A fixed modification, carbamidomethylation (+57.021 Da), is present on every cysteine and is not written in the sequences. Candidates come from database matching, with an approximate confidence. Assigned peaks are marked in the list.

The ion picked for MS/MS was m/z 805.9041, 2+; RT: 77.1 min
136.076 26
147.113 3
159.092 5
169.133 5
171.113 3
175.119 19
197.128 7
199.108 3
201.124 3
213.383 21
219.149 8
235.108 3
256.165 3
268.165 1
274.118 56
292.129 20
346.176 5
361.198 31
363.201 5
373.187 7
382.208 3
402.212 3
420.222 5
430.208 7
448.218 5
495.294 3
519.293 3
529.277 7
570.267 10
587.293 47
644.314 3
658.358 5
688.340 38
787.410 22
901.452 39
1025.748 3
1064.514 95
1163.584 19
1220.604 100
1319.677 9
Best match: unassigned
Precursor neutral mass: 1609.794 Da

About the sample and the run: The digesting enzyme was trypsin. Spectra from Q Exactive.